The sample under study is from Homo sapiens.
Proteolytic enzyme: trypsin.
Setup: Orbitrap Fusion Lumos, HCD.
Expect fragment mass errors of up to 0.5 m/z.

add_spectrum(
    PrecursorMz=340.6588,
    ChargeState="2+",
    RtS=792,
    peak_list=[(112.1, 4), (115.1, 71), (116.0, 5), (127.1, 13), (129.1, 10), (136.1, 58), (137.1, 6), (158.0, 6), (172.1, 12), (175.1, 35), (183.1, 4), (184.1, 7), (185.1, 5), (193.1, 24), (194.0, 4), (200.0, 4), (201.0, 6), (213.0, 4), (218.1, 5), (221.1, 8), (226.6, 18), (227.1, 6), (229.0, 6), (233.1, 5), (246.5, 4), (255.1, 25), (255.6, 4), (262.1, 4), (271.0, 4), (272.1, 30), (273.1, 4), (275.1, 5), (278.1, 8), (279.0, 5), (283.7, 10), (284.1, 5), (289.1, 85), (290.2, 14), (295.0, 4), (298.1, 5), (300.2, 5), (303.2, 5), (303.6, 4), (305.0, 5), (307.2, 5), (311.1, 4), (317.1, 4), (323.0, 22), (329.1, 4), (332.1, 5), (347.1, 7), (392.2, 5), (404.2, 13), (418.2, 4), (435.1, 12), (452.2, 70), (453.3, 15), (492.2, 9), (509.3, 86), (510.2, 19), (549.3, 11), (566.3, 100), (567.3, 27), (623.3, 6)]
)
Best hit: GGGGYNR
Reliability: very strong, 99%
Modified residues: none; Monoisotopic mass: 679.3038 Da; Intensity explained: 70%; Order not shown by the fragments: none
Ion assignments:
- 175.1: y1
- 289.1: y2
- 452.2: y3
- 509.3: y4
- 255.1: y4++
- 566.3: y5
- 283.7: y5++
- 623.3: y6
- 115.1: b2
- 172.1: b3
- 229.0: b4
- 392.2: b5
- 272.1: y2-NH3
- 435.1: y3-NH3
- 492.2: y4-NH3
- 549.3: y5-NH3
- 136.1: Y immonium
- 453.3: y3 M+1
- 510.2: y4 M+1
- 567.3: y5 M+1